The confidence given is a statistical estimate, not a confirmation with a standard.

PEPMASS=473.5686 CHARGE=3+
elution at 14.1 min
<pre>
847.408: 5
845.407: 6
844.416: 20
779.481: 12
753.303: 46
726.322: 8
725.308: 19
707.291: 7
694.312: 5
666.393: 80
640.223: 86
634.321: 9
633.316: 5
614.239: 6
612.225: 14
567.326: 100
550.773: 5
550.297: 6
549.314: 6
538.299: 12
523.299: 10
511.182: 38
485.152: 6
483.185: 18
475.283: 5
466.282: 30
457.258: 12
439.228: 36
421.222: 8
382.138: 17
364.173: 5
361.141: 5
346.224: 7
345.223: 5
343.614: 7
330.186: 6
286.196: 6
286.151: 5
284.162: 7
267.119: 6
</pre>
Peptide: HEDEELVTYRK
Conf.: 0.99
Not ruled out: -
Modifications: none
Elemental formula: C61H95N17O22
Calculated mass: 1417.6838 Da
Share of listed intensity explained: 70%
Bonds covered: 6 of 10
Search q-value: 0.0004
Neutral mass: 1417.684 Da
Residues whose order the peaks leave open: H1-D3, Y9-K11
Peaks accounted for:
- y4++, 284.162
- b3, 382.138
- internal-TYR, 421.222
- y3, 466.282
- a4, 483.185
- b4, 511.182
- y4-H2O, 549.314
- y4-NH3, 550.297
- y4, 567.326
- a5, 612.225
- b5, 640.223
- y5, 666.393
- a6, 725.308
- b6, 753.303
- y6, 779.481

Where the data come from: This sample is of Adineta vaga origin. Experimental condition: material: whole animal soluble protein extract. Cleavage enzyme: trypsin. The data come from timsTOF Pro.